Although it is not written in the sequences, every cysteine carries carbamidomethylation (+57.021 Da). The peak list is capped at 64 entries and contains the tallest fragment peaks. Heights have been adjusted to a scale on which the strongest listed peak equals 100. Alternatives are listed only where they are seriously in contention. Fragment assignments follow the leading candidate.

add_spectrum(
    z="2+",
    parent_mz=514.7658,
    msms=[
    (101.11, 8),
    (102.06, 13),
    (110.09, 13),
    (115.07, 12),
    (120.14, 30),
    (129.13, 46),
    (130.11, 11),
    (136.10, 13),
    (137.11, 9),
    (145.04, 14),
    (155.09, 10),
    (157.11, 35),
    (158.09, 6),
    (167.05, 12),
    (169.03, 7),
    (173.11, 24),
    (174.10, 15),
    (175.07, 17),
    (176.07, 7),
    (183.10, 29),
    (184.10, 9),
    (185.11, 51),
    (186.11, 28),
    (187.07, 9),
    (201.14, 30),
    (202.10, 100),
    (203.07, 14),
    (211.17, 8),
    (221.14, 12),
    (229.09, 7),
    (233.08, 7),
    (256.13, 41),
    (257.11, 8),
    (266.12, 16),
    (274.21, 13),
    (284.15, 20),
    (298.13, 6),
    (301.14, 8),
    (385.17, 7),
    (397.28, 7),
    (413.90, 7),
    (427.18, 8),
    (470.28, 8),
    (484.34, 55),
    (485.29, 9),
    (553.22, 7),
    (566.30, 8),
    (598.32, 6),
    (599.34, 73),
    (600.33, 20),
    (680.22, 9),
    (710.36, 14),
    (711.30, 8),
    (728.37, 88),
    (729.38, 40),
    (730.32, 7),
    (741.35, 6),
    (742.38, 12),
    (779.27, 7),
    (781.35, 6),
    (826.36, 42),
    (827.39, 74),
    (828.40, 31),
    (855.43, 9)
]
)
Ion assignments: 167.05 [y(1)-18] | 185.11 [y(1)] | 202.10 [b(2)] | 266.12 [y(2)-18] | 284.15 [y(2) or b(3)-17] | 301.14 [b(3)] | 397.28 [y(3)] | 484.34 [y(4)] | 485.29 [y(4) isotope] | 599.34 [y(5)] | 600.33 [y(5) isotope] | 710.36 [y(6)-18] | 728.37 [y(6)] | 729.38 [y(6) isotope] | 826.36 [b(8)-18] | 827.39 [y(7)] | 828.40 [y(7) isotope]
Assignment: SNVEDSIVR(+10.01)
ID confidence: 0.99
Molecular formula: C35[13C]6H71N9[15N]4O17
Precursor mass error: -0.3 ppm
Explained intensity: 51%
Bond coverage: 6 of 8
Residues the ladder does not order: S1-N2, I7-V8

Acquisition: The sample was taken from Homo sapiens. Analysis was carried out on Orbitrap Fusion. Fragment tolerance: 0.5 m/z.